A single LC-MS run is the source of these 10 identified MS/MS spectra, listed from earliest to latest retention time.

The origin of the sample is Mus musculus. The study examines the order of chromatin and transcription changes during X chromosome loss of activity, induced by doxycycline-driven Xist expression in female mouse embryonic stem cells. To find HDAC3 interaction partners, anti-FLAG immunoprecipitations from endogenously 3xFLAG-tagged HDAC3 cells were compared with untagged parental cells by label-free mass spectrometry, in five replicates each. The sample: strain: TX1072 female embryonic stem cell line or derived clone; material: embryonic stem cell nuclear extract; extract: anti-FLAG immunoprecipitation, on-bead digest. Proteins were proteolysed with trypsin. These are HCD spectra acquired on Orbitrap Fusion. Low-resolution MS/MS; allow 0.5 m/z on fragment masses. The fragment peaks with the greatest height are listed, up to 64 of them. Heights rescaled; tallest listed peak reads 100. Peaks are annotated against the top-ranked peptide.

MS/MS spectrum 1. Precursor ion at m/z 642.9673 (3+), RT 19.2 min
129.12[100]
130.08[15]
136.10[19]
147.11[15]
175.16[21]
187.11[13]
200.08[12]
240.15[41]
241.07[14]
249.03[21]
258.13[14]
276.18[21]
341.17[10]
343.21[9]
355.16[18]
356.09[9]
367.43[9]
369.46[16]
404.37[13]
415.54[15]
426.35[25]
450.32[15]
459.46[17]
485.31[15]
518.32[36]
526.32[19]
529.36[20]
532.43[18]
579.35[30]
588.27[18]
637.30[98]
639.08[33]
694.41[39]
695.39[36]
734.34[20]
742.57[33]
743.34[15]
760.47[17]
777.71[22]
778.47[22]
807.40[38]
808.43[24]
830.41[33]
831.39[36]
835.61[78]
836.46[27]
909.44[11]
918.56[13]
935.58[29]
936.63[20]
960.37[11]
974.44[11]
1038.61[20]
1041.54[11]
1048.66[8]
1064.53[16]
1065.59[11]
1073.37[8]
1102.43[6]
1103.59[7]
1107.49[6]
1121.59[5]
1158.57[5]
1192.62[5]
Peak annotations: 129.12: y_1-H2O, 147.11: y_1, 187.11: b_3++, 240.15: b_2-H2O, 258.13: b_2, 355.16: b_3-H2O, 404.37: y_6++, 450.32: y_3, 579.35: y_4, 637.30: prec-H2O+++, 694.41: y_5, 742.57: y_12++, 807.40: y_6, 808.43: y_6 13C, 835.61: y_14++, 918.56: y_7-NH3, 935.58: y_7, 936.63: y_7 13C, 974.44: b_9-H2O, 1064.53: y_8, 1065.59: y_8 13C, 1102.43: b_10-H2O, 1103.59: b_10-NH3, 1192.62: y_9
Possible identities:
  EKDASTCQEQLDEFRK - near certain
Mods: none
Calculated monoisotopic mass: 1925.8789 Da
Intensity explained: 49%
From protein: Microtubule-actin cross-linking factor 1, isoforms 1/2/3/4 (Macf1, Q9QXZ0)
Protein positions: 4281-4296
Order not shown by the fragments: E1-K2, S5-C7, F14-R15

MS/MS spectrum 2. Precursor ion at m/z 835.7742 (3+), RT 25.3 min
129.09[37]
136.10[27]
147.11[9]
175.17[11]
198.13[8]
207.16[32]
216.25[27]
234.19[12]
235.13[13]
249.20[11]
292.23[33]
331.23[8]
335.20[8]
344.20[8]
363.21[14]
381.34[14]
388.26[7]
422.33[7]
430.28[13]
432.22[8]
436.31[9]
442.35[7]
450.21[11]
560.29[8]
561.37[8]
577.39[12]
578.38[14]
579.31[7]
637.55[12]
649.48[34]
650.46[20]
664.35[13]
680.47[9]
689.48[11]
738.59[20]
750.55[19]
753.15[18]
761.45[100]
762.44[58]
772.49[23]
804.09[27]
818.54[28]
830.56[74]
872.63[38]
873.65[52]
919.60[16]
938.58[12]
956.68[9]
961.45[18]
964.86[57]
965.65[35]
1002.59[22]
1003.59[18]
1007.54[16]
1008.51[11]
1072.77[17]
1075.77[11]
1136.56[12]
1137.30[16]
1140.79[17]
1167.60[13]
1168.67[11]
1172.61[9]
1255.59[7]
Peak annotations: 129.09: y_1-H2O, 136.10: Y immonium, 147.11: y_1, 207.16: a_2, 216.25: y_2-H2O, 234.19: y_2, 235.13: b_2, 292.23: b_3, 335.20: a_4, 344.20: y_3-H2O, 363.21: b_4, 381.34: y_8++, 422.33: a_5, 432.22: b_5-H2O, 450.21: b_5, 561.37: b_6-NH3, 577.39: y_6, 578.38: b_6, 637.55: y_13++, 664.35: y_7, 761.45: y_8, 762.44: y_8 13C, 964.86: y_20++, 1002.59: y_10, 1003.59: y_10 13C, 1007.54: b_10, 1008.51: b_10 13C, 1136.56: b_24++ or y_24++, 1172.61: y_12, 1255.59: y_13-H2O
Possible identities:
  AYGASKPFGKPAGTGLLQPSGGTQSK - near certain
Mods: none
Calculated monoisotopic mass: 2504.3023 Da
Intensity explained: 50%
From protein: Replication protein A 70 kDa DNA-binding subunit (Rpa1, Q8VEE4)
Protein positions: 167-192
Order not shown by the fragments: A1-Y2, P7-K10, P11-G13, G15-L16, L17-Q18, G21-Q24

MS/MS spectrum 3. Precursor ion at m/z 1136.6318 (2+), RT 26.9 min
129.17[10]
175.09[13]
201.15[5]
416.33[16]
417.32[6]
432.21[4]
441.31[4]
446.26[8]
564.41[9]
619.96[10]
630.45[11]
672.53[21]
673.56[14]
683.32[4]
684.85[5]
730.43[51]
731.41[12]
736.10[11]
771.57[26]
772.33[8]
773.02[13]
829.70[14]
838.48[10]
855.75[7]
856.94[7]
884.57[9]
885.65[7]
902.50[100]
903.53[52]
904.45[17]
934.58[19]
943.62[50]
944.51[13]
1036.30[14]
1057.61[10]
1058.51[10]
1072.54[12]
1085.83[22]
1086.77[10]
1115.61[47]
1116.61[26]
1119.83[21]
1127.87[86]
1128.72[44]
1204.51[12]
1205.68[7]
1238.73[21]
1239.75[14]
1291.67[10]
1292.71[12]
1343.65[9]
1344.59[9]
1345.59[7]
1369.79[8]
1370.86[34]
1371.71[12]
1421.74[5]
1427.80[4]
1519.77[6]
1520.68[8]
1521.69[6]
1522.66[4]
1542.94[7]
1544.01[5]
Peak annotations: 175.09: y_1, 446.26: y_4, 564.41: b_6, 730.43: y_6, 731.41: y_6 13C, 934.58: b_9, 944.51: y_8, 1057.61: y_9, 1072.54: y_20++, 1127.87: prec-H2O++, 1427.80: b_14, 1542.94: b_15, 1544.01: b_15 13C
Possible identities:
  KVAAGHELQPLAIVDQRPSSR - near certain
Mods: none
Calculated monoisotopic mass: 2271.2448 Da
Intensity explained: 23%
From protein: Gap junction alpha-1 protein (Gja1, P23242)
Protein positions: 346-366
Order not shown by the fragments: V2-H6, E7-Q9, P10-A12, Q16-R17, P18-S20

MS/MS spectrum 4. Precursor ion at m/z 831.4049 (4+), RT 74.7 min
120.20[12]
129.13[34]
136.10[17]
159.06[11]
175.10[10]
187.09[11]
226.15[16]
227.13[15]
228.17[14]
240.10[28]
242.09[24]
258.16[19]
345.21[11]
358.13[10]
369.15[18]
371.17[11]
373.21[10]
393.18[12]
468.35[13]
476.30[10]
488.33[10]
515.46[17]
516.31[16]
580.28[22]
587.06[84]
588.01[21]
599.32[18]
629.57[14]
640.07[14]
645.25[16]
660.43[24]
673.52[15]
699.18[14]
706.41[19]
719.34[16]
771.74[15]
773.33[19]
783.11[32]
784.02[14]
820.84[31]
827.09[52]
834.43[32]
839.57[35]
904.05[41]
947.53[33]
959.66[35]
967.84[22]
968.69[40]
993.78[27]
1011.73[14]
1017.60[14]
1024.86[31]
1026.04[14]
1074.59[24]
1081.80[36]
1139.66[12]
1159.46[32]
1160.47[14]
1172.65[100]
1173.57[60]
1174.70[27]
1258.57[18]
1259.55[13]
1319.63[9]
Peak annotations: 120.20: F immonium, 129.13: y_1-H2O or b_2++, 240.10: b_2-NH3, 358.13: a_3, 369.15: b_3-NH3, 587.06: y_10++, 645.25: b_5-NH3, 660.43: y_11++, 719.34: y_6, 773.33: b_6-NH3, 783.11: y_13++, 827.09: prec-H2O++++, 834.43: y_7, 839.57: y_14++, 904.05: y_15++, 947.53: y_8, 1024.86: y_17++, 1159.46: b_9-NH3, 1160.47: b_9-NH3 13C, 1172.65: y_10, 1173.57: y_10 13C, 1319.63: y_11
Possible identities:
  QQEFEQKEEVLQELNMFPQLDDEATRK - very likely
Mods: none
Calculated monoisotopic mass: 3321.5823 Da
Intensity explained: 50%
From protein: Guanine nucleotide-binding protein-like 3-like protein (Gnl3l, Q6PGG6)
Protein positions: 89-115
Order not shown by the fragments: Q1-V10, L11-Q12, N15-M16, P18-Q19, D22-K27

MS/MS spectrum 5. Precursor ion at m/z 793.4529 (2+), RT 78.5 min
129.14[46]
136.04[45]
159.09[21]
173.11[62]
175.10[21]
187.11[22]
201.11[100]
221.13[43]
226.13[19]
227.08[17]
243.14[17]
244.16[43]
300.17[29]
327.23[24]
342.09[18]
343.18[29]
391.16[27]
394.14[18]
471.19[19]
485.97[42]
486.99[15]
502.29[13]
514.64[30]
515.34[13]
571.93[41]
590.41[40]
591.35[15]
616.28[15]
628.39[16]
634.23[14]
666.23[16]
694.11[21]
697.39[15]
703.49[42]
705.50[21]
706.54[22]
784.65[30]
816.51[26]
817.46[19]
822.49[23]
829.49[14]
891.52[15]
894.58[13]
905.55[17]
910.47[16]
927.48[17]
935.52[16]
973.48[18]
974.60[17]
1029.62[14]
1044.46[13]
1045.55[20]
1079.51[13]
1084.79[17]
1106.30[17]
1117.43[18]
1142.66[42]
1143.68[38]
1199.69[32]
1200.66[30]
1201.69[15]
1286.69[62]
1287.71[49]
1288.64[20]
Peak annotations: 129.14: y_1-H2O, 173.11: a_2, 201.11: b_2, 226.13: y_2-H2O, 244.16: y_2, 300.17: b_3, 391.16: y_3, 502.29: y_4-NH3, 571.93: y_10++, 590.41: y_5, 591.35: y_5 13C, 703.49: y_6, 784.65: prec-H2O++, 816.51: y_7, 927.48: y_8-NH3, 1045.55: y_9, 1142.66: y_10, 1143.68: y_10 13C, 1199.69: y_11, 1200.66: y_11 13C, 1286.69: y_12, 1287.71: y_12 13C
Possible identities:
  SLVSGPTQILAQFPK - near certain
Mods: none
Calculated monoisotopic mass: 1584.8875 Da
Intensity explained: 50%
From protein: BRCA2-interacting transcriptional repressor EMSY (Emsy, Q8BMB0)
Protein positions: 352-366
Order not shown by the fragments: S1-L2, T7-Q8, A11-Q12, P14-K15

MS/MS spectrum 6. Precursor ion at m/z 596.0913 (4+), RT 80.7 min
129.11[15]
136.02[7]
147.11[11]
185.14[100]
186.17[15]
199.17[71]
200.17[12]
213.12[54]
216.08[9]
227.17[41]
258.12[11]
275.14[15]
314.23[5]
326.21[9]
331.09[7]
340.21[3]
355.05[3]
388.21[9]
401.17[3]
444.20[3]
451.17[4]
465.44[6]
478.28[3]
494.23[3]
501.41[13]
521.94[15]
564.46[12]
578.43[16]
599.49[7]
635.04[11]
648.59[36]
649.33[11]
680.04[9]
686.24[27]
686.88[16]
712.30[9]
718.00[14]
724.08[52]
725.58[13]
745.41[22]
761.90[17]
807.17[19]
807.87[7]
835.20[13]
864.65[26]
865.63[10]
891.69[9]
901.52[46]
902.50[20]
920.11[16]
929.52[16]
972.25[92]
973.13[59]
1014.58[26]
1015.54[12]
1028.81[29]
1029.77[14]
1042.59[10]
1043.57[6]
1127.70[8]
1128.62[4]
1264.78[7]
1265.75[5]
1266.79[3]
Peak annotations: 129.11: y_1-H2O, 136.02: Y immonium, 147.11: y_1, 185.14: a_2, 213.12: b_2, 258.12: y_2-NH3, 275.14: y_2, 326.21: b_3, 388.21: y_3, 501.41: y_4, 564.46: y_10++, 648.59: y_17+++, 686.24: y_18+++, 724.08: y_19+++, 725.58: y_13++, 745.41: y_6, 807.17: y_14++, 864.65: y_15++, 901.52: y_8, 902.50: y_8 13C, 972.25: y_17++, 1014.58: y_9, 1015.54: y_9 13C, 1028.81: y_18++, 1127.70: y_10, 1128.62: y_10 13C, 1264.78: y_11, 1265.75: y_11 13C
Possible identities:
  VLLLSQDYGKHLLGVEDLLQK - near certain
Mods: none
Calculated monoisotopic mass: 2380.3366 Da
Intensity explained: 59%
From protein: Spectrin beta chain, non-erythrocytic 1 (Sptbn1, Q62261)
Protein positions: 549-569
Order not shown by the fragments: V1-L2, S5-Q6, G9-K10, G14-V15, E16-D17

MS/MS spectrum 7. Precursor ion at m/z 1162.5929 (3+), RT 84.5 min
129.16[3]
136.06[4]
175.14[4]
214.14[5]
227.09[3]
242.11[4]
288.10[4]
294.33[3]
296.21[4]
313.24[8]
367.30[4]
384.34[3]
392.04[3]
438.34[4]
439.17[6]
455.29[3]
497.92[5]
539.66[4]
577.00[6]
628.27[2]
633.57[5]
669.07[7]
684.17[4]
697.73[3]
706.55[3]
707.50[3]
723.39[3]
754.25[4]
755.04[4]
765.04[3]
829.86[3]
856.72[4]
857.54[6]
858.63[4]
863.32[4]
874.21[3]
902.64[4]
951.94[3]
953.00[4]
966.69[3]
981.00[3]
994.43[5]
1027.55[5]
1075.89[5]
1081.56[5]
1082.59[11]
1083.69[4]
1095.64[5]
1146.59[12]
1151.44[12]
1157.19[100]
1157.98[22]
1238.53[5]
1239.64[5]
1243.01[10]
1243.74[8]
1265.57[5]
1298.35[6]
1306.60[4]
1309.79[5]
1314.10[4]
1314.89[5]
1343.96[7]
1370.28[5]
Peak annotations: 175.14: y_1, 214.14: a_2, 242.11: b_2, 296.21: b_3-NH3, 313.24: b_3, 384.34: b_4, 455.29: b_5, 857.54: y_8, 994.43: y_9, 1082.59: y_30+++, 1095.64: y_10, 1265.57: y_12, 1314.10: y_24++
Possible identities:
  QLAAAFQEEFTVREDLMGLAIGTHGANIQQAR - very likely
Mods: none
Calculated monoisotopic mass: 3484.7521 Da
Intensity explained: 16%
From protein: RNA-binding protein FXR2 (Fxr2, Q9WVR4)
Protein positions: 224-255
Order not shown by the fragments: Q1-L2, F6-E8, E9-A20, I21-G22, G25-A31

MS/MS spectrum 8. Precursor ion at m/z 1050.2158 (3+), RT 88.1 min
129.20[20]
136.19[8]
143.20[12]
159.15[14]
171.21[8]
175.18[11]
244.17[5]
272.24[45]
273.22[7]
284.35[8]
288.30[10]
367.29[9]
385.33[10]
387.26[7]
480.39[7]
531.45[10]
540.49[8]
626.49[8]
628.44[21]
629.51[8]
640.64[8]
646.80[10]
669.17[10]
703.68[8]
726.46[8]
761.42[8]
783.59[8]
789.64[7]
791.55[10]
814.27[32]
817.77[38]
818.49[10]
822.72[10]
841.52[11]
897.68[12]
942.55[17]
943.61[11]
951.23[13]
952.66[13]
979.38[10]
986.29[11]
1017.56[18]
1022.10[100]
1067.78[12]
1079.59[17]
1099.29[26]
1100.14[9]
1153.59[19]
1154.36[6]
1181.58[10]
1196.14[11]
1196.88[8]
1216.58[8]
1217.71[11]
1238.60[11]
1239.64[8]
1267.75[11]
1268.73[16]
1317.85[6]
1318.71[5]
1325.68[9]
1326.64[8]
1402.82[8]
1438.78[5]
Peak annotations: 175.18: y_1, 272.24: y_2, 387.26: y_3, 646.80: b_12++, 703.68: b_13++, 726.46: y_6, 761.42: b_7-NH3, 986.29: y_17++, 1153.59: b_21-H2O++, 1268.73: y_11 or b_23++, 1325.68: b_24++
Possible identities:
  IAQQLHSTGEINIMQSETVQDVLLLDPR - very likely
Mods: none
Calculated monoisotopic mass: 3147.6234 Da
Intensity explained: 18%
From protein: Death-associated protein kinase 1 (Dapk1, Q80YE7)
Protein positions: 1011-1038
Order not shown by the fragments: I1-I11, M14-V22

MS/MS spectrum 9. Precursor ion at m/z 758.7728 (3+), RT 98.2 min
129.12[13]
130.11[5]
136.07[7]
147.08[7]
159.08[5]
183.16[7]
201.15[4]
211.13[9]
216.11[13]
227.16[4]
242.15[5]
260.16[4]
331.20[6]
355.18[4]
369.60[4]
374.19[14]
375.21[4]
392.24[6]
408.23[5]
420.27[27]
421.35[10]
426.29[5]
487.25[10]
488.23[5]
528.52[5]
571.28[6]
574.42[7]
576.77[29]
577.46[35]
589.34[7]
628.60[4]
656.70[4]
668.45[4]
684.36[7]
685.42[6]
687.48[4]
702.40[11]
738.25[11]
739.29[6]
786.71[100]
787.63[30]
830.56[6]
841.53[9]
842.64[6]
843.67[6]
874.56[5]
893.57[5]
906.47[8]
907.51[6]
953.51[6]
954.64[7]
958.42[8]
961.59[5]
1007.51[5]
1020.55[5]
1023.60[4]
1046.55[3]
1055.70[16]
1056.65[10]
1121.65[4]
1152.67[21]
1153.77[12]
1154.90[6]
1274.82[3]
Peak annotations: 129.12: y_1-H2O, 136.07: Y immonium, 147.08: y_1, 216.11: b_2, 260.16: y_2, 331.20: y_3, 408.23: b_4-H2O, 426.29: b_4, 487.25: y_5, 528.52: y_11++, 571.28: b_5-H2O, 574.42: y_6, 576.77: y_12++, 589.34: b_5, 684.36: b_6-H2O, 687.48: y_7, 702.40: b_6, 738.25: y_16++, 786.71: y_17++, 841.53: b_17-H2O++, 953.51: b_9, 1055.70: y_11, 1056.65: y_11 13C, 1121.65: b_11, 1152.67: y_12, 1153.77: y_12 13C
Possible identities:
  SQPLYLPPGPAPPSALLSGVALK as its M+1 isotope - very likely
Mods: none
Calculated monoisotopic mass: 2272.2831 Da
Intensity explained: 54%
Order not shown by the fragments: S1-Q2, P3-L4, P8-G9, P10-A11, P13-L16, G19-V20

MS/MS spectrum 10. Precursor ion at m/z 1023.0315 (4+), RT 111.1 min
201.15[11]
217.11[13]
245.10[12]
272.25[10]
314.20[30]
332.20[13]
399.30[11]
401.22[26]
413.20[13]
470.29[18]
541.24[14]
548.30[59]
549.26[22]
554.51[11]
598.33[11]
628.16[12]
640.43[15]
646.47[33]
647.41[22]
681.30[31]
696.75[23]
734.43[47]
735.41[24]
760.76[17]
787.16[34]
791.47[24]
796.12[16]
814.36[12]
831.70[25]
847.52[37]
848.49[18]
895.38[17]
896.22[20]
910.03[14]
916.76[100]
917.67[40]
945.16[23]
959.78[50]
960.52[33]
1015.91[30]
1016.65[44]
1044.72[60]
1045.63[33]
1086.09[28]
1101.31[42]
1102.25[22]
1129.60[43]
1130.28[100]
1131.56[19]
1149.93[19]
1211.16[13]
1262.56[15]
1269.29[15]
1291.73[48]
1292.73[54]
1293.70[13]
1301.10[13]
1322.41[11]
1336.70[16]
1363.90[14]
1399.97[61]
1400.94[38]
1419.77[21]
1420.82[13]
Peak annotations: 201.15: y_3++, 401.22: y_3, 548.30: y_4, 549.26: y_4 13C, 647.41: y_5, 681.30: b_13++, 696.75: b_21+++, 734.43: y_6, 735.41: y_6 13C, 796.12: b_16++, 814.36: b_6, 831.70: b_17++, 847.52: y_7, 848.49: y_7 13C, 895.38: b_18++, 910.03: b_28+++, 916.76: y_17++, 945.16: y_18++, 959.78: b_19++, 960.52: y_8, 1015.91: b_20++, 1044.72: b_21++, 1101.31: b_22++, 1129.60: b_23++, 1291.73: y_11, 1399.97: b_29++, 1419.77: y_13, 1420.82: y_13 13C
Possible identities:
  DHYIERGPPGPAAASAAQQLGLGPPFAGAPFSILSVFPER - near certain
Mods: none
Calculated monoisotopic mass: 4088.0908 Da
Intensity explained: 53%
From protein: E3 ubiquitin-protein ligase TRIM71 (Trim71, Q1PSW8)
Protein positions: 222-261
Order not shown by the fragments: D1-R6, G7-A13, A14-A16, P24-A27, P30-S32, P38-R40